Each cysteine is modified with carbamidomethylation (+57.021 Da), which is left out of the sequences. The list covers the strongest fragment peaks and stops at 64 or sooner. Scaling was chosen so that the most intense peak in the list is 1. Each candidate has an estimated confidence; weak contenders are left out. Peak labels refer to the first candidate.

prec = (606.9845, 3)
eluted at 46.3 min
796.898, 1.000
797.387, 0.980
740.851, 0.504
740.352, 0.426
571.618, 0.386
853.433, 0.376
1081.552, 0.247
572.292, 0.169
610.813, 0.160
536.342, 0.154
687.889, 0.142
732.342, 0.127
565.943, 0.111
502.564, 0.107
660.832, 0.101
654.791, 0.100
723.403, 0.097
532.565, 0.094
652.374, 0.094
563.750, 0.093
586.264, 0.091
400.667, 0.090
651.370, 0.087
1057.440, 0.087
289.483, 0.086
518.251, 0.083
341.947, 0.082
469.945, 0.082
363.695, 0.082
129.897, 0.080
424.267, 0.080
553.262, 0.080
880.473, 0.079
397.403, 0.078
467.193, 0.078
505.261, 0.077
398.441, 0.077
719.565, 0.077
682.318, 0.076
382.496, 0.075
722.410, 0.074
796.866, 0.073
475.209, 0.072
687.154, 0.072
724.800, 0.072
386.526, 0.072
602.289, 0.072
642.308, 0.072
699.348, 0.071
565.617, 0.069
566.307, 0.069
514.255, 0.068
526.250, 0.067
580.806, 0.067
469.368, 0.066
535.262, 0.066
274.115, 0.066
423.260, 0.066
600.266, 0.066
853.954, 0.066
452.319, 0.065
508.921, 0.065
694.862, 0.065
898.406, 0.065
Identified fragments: y3 at 423.260 | y4 at 536.342 | y5 at 651.370 | y6 at 722.410 | y8 at 880.473 | y10 at 1081.552 | y13^2 at 740.352 | y14^2 at 796.898 | y15^2 at 853.433 | b12^2 at 642.308 | y13^2+i at 740.851
First choice: ILICTHSNSAADLYIK - almost certain
Mods: only the fixed ones; Molecular formula: C80H131N21O25S; Error: -1.6 ppm; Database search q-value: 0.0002; Protein: Probable helicase with zinc finger domain (HELZ, P42694); Neutral mass: 1817.932 Da; Order not fixed by the main ion series: C4-H6, S7-N8, S9-A10, Y14-K16

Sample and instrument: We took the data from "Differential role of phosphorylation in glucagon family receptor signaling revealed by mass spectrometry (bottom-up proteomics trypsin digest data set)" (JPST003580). The specimen is from Homo sapiens. Sample conditions: strain: FreeStyle 293-F; material: cells; treatment: biotinylated GCGR agonist; dose: 1 µM; time: 10 min. Protein digestion was performed with trypsin.